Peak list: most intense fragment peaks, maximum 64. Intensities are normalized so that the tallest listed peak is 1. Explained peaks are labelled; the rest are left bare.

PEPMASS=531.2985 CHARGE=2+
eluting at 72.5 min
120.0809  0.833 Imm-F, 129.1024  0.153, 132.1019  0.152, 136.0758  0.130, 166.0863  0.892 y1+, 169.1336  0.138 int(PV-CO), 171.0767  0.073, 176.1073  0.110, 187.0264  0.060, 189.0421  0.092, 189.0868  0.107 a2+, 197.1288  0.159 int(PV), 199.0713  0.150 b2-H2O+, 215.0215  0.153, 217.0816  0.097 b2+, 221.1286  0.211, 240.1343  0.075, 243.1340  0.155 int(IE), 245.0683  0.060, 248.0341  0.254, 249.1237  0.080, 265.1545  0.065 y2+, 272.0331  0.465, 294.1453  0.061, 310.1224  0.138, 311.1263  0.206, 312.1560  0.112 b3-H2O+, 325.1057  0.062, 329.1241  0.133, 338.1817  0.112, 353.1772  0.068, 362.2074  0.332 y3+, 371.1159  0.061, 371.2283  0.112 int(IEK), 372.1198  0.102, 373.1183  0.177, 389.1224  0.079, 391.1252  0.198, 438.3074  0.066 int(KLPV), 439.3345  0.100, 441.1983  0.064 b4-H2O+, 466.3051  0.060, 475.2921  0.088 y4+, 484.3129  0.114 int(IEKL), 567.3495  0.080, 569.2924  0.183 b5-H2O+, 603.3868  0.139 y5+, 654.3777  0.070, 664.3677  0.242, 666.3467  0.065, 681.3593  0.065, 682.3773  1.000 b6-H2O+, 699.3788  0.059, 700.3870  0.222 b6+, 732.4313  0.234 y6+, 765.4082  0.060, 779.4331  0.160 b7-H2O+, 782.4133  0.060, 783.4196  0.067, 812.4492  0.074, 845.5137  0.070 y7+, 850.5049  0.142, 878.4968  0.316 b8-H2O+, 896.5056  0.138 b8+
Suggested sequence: ESIEKLPVF (secure)
Monoisotopic mass: 1060.5805 Da
Matched intensity: 56%
Cleavages seen: 7 of 8
From protein: [Pyruvate dehydrogenase (acetyl-transferring)] kinase isozyme 4, mitochondrial (PDK4, Q16654)
Residues: 370-378
Taxon: Homo sapiens
Observed mass: 1060.582 Da

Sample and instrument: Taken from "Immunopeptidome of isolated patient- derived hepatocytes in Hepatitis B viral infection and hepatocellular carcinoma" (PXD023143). Taxon: Homo sapiens. Sample details: extract: HLA-I bound peptides (immunoprecipitation). No digest: the peptides were measured without adding a protease. The instrument in this experiment was Orbitrap Fusion Lumos; ions were fragmented by HCD.